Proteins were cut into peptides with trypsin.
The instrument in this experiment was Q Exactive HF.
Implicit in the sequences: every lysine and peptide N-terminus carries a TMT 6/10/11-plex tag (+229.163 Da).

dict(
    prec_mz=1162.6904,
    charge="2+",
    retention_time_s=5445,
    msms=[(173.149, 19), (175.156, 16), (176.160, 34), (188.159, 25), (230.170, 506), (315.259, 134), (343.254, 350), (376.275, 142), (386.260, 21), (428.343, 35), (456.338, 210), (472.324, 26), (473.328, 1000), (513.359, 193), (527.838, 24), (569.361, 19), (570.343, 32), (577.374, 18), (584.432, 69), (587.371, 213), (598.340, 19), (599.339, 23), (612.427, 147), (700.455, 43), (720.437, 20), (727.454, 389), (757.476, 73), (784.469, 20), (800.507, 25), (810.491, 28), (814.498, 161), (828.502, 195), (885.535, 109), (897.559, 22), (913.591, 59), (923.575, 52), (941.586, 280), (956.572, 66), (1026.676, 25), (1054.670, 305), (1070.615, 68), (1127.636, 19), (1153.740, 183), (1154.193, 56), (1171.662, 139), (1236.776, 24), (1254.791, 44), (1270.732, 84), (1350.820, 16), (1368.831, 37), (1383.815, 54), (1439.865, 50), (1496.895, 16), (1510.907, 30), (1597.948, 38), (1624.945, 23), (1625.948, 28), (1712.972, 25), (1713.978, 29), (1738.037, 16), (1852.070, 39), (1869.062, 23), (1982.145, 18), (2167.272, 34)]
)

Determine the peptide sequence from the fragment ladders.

The precursor's neutral mass is 2323.366 Da, given m/z 1162.6904 and charge 2+.

y ions: C-terminus first, starting mass water plus a proton (19.018):
y1 376.275: +357.257 = K(+229.16)
y2 473.328: +97.053 = P
y3 587.371: +114.043 = N
y4 700.455: +113.084 = L/I
y5 757.476: +57.021 = G
y6 814.498: +57.022 = G
y7 885.535: +71.037 = A
y8 956.572: +71.037 = A
y9 1070.615: +114.043 = N
y10 1171.662: +101.047 = T
y11 1270.732: +99.070 = V
y12 1383.815: +113.083 = L/I
y13 1496.895: +113.080 = L/I
y14 1597.948: +101.053 = T
y15 1712.972: +115.024 = D
y ion 1869.062: +156.090 = perhaps R, or G + V (order unknown)
y ion 1982.145: +113.083 = L/I
The gap from the last y ion to the whole peptide (MH+) is 342.23, which corresponds to L/I with the terminal +229.16

Beginning at a proton (1.007), read the b ions from the N-terminus:
b1 343.254: +342.247 = L/I with the terminal +229.16
b2 456.338: +113.084 = L/I
b3 513.359: +57.021 = G
b4 612.427: +99.068 = V
b5 727.454: +115.027 = D
b6 828.502: +101.048 = T
b7 941.586: +113.084 = L/I
b8 1054.670: +113.084 = L/I
b9 1153.740: +99.070 = V
b10 1254.791: +101.051 = T
b11 1368.831: +114.040 = N
b12 1439.865: +71.034 = A
b13 1510.907: +71.042 = A
b ion 1624.945: +114.038 = a mass that would fit N, or G + G
b ion 1738.037: +113.092 = L/I
b ion 1852.070: +114.033 = N
MH+ - H2O - last b ion: 454.29 = perhaps K(+229.16) + P (order unknown)

For the matched peptide, LLGVDTLLVTNAAGGLNPK, the calculated mass is 2323.388 Da. These steps cannot tell L from I.

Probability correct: 0.99
Assigned peaks:
376.275  y1
473.328  y2
587.371  y3
700.455  y4
757.476  y5
814.498  y6
885.535  y7
956.572  y8
1070.615  y9
1171.662  y10
1270.732  y11
1383.815  y12
1496.895  y13
1597.948  y14
1712.972  y15
1869.062  y17
1982.145  y18
343.254  b1
456.338  b2
513.359  b3
612.427  b4
727.454  b5
828.502  b6
941.586  b7
1054.670  b8
1153.740  b9
1254.791  b10
1368.831  b11
1439.865  b12
1510.907  b13
1624.945  b15
1738.037  b16
1852.070  b17
569.361  y3-H2O
570.343  y3-NH3
810.491  b6-H2O
923.575  b7-H2O
1236.776  b10-H2O
1350.820  b11-H2O
315.259  a1
428.343  a2
584.432  a4
800.507  a6
913.591  a7
1026.676  a8
1154.193  precursor-NH3++
230.170  cleaved tag
1625.948  b15 M+1
1713.978  y15 M+1